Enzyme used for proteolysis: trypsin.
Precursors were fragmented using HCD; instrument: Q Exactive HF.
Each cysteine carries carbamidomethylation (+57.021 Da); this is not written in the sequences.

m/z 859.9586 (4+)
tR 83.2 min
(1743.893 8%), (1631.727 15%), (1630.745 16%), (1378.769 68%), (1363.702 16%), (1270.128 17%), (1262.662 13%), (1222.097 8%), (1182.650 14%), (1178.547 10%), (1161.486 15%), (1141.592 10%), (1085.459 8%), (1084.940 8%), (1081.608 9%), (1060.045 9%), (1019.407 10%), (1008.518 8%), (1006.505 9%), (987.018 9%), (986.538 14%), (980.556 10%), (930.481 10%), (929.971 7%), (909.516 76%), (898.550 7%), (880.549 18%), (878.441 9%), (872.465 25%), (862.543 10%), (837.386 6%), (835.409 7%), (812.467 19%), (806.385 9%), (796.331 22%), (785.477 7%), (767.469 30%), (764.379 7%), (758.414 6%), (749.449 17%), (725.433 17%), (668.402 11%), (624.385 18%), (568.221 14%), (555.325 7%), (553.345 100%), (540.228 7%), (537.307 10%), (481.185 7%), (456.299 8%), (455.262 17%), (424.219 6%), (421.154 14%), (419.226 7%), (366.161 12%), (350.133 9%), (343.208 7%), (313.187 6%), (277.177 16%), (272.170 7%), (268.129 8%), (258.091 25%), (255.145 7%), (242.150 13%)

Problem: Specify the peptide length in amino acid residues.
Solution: Its length is 32 residues.

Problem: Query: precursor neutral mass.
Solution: In daltons, 3435.805, from (m/z − 1.00728) × 4.

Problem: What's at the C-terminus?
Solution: R (arginine).

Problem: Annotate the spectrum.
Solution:
272.170 y2 +PR
343.208 y3 +A
456.299 y4 +L
553.345 y5 +P
277.177 y5++
624.385 y6 +A
725.433 y7 +T
812.467 y8 +S
909.516 y9 +P
455.262 y9++
980.556 y10 +A
1081.608 y11 +T
1182.650 y12 +T
1378.769 y14 +PV
758.414 y15++ +H
1743.893 y17 +PM
872.465 y17++
929.971 y18++ +D
986.538 y19++ +I
1060.045 y20++ +F
1141.592 y21++ +Y
1270.128 y23++ +PC
785.477 b8
898.550 b9 +I
255.145 y2-NH3
767.469 b8-H2O
880.549 b9-H2O
258.091 int(PC)
366.161 int(PMH)
421.154 int(PCY)
481.185 int(DPMH)
568.221 int(PCYF)
796.331 int(PCYFID)
930.481 y18++ isotope

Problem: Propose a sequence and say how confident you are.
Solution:
1. VLLGTSLTIPCYFIDPMHPVTTAPSTAPLAPR | firm

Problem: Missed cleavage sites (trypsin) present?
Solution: No missed cleavages.

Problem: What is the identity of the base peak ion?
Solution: m/z 553.345 is labelled y5, which refers to the last 5 residues (PLAPR), charge 1+.

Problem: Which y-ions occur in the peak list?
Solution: y2, y3, y4, y5, y6, y7, y8, y9, y10, y11, y12, y14, y15, y17, y18, y19, y20, y21 and y23.

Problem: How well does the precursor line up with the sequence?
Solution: Since the calculated m/z is 859.9556, the error works out to +3.4 ppm.